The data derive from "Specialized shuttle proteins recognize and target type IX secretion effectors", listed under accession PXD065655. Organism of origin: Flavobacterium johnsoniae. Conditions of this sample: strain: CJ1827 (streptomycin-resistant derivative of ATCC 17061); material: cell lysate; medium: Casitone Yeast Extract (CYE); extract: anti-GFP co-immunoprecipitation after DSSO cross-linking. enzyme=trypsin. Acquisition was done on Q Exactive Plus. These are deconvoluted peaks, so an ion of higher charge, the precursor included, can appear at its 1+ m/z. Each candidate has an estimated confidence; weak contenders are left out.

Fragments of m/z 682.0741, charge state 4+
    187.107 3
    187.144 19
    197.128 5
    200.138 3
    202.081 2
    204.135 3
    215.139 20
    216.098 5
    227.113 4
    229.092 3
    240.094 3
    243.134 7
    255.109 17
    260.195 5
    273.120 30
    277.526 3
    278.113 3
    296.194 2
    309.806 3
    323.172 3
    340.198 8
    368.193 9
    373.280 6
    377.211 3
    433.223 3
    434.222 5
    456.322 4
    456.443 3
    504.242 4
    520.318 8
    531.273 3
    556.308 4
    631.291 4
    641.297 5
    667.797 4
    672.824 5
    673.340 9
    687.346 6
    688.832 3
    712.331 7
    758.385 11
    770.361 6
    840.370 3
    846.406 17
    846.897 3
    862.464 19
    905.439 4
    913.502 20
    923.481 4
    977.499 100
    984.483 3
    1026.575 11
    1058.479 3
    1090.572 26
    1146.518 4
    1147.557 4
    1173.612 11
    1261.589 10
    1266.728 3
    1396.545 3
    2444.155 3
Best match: KIEGAGMAFESETIDYGTIAHNADGK
Conf.: 0.90
Calculated mass: 2724.2701 Da | Bonds covered: 10 of 25 | Protein: DUF1573 domain-containing protein (Fjoh_1722, A5FJ62) | Taxon: Flavobacterium johnsoniae | Neutral mass: 2724.267 Da
Ion assignments: [(187.107, "y_2-NH3"), (204.135, "y_2"), (504.242, "y_5"), (556.308, "b_6"), (631.291, "y_12^2+"), (641.297, "y_6"), (667.797, "b_13-NH3^2+"), (687.346, "b_7"), (712.331, "y_7"), (758.385, "b_8"), (846.406, "y_16^2+"), (905.439, "b_9"), (1261.589, "y_12")]